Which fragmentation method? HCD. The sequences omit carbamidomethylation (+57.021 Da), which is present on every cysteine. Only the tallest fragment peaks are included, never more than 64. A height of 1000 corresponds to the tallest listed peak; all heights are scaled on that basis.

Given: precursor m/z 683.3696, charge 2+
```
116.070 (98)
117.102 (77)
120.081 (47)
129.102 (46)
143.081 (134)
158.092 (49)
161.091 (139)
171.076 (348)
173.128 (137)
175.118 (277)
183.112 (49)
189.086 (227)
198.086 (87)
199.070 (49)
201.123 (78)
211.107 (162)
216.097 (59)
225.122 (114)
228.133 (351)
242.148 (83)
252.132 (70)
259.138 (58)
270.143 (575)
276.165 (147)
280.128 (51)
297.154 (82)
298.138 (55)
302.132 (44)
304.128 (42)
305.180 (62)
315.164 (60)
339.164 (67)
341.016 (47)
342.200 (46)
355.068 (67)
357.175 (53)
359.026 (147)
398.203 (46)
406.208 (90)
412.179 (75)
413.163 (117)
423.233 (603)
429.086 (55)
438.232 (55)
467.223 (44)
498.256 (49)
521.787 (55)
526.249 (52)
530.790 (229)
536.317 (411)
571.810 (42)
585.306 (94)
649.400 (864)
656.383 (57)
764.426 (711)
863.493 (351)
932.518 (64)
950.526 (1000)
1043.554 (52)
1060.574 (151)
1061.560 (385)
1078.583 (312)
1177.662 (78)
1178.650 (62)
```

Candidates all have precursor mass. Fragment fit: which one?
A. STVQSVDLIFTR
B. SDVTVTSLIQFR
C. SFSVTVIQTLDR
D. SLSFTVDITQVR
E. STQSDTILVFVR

The answer is A.

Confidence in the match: 99%
Ion assignments: 175.12 y1 +R, 276.17 y2 +T, 423.23 y3 +F, 536.32 y4 +I, 649.40 y5 +L, 764.43 y6 +D, 863.49 y7 +V, 950.53 y8 +S, 1078.58 y9 +Q, 1177.66 y10 +V, 189.09 b2 +ST, 158.09 y1-NH3, 259.14 y2-NH3, 406.21 y3-NH3, 932.52 y8-H2O, 1060.57 y9-H2O, 1061.56 y9-NH3, 530.79 y9-H2O(2+), 171.08 b2-H2O, 270.14 b3-H2O, 398.20 b4-H2O, 161.09 a2, 173.13 internal TV-CO, 183.11 internal TV-H2O, 198.09 internal QS-H2O, 201.12 internal TV, 216.10 internal QS, 228.13 internal VQ, 297.15 internal VQS-H2O, 302.13 internal SVD, 315.16 internal VQS, 342.20 internal DLI, 120.08 imm(F)